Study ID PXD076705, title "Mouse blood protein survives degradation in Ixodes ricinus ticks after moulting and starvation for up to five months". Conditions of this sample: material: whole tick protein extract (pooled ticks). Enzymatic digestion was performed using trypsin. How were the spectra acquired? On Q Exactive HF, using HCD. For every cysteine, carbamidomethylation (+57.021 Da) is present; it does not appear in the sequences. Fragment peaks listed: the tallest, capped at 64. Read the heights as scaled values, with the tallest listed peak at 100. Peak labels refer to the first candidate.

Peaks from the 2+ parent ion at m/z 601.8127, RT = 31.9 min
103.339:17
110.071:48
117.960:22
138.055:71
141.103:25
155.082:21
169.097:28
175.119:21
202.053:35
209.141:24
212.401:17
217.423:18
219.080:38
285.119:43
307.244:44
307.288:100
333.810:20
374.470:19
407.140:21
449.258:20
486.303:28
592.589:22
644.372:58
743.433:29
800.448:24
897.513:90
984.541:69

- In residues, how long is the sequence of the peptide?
  It contains 12 residues.

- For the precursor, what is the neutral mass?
  From (m/z − 1.00728) × 2 we get 1201.611 Da.

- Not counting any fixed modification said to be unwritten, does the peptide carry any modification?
  Modified: yes (oxidation on M2).

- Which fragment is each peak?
    486.303 y4
  644.372 y6 +GT
  743.433 y7 +V
  800.448 y8 +G
  897.513 y9 +P
  449.258 y9++
  984.541 y10 +S
  219.080 b2 +AM(ox)
  155.082 b2-CH4SO

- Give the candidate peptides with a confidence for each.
  AM(ox)SPGVGTPLRT (confidence 0.99)

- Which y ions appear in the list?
  y4, y6, y7, y8, y9 and y10.

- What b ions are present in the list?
  b2.